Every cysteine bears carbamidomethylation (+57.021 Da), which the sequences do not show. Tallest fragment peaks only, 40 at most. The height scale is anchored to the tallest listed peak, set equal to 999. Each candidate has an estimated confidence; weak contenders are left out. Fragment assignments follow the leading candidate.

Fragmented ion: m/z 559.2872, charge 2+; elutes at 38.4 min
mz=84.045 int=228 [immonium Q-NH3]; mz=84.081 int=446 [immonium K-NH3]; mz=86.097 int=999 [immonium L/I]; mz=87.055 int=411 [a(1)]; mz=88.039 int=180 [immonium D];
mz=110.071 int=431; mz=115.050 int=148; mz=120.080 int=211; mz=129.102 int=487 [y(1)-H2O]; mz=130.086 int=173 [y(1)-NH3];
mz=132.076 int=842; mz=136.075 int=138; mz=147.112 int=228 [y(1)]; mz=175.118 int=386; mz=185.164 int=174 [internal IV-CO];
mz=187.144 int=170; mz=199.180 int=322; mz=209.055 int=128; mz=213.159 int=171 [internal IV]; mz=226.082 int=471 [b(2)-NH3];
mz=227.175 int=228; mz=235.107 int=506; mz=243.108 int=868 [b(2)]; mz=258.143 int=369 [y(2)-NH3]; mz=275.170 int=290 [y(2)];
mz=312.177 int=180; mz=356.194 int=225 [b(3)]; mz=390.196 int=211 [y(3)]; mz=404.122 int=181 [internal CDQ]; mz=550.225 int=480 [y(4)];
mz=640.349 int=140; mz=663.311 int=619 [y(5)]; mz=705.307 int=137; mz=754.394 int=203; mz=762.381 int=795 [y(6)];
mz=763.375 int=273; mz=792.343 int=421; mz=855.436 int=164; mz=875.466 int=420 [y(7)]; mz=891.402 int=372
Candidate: NQIVICDQK
Probability correct: 99%
Could also be: -
PTMs: only the fixed ones | Molecular formula: C46H80N14O16S | Monoisotopic mass: 1116.5597 Da | Intensity explained: 61% | Bond coverage: 7 of 8 | Protein: peptidylprolyl isomerase (MEDL_23279, A0A8S3RIT4) | Position in protein: 410-418 | Observed mass: 1116.560 Da | Order not fixed by the main ion series: N1-Q2

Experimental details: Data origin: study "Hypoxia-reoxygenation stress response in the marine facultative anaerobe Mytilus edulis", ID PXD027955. organism=Mytilus edulis. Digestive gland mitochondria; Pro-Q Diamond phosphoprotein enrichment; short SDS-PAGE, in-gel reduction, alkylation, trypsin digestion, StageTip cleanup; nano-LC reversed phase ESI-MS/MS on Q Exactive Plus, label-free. Experimental condition: material: digestive gland mitochondria; extract: phosphoprotein enrichment; treatment: normoxic control. For digestion, trypsin was used.